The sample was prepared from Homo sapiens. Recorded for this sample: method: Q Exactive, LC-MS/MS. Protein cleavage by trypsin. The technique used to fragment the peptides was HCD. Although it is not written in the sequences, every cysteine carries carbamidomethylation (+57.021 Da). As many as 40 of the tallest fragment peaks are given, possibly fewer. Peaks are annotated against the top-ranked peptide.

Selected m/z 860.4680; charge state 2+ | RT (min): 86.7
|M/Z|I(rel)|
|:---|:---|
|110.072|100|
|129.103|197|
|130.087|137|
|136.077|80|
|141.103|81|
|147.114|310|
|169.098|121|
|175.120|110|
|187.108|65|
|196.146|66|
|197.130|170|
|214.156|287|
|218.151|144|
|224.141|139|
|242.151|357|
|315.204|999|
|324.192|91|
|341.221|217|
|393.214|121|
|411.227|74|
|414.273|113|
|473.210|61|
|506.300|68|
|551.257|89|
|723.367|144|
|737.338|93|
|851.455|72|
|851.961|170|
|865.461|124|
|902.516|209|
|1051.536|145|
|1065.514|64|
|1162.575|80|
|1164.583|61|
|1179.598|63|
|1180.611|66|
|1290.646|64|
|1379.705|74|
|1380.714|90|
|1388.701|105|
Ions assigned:
147.114: y_1+
218.151: y_2+
315.204: y_3+
414.273: y_4+
865.461: y_8+
1051.536: y_9+
1179.598: y_10+
1379.705: y_12+
242.151: b_2+
341.221: b_3+
129.103: y_1-H2O+
130.087: y_1-NH3+
1162.575: y_10-NH3+
224.141: b_2-H2O+
324.192: b_3-NH3+
411.227: b_4-NH3+
1388.701: b_12-NH3+
214.156: a_2+
851.455: prec-H2O++
851.961: prec-NH3++
141.103: int. PA-CO
169.098: int. PA
187.108: int. VS
197.130: int. VP
110.072: imm H
1180.611: y_10+ 13C
1380.714: y_12+ 13C
Peptide: QLVSLQWGHQEVPAK
Reliability: 0.99
Molecular formula: C78H122N22O22
Residues the ladder does not order: Q1-L2, S4-L5, G8-E11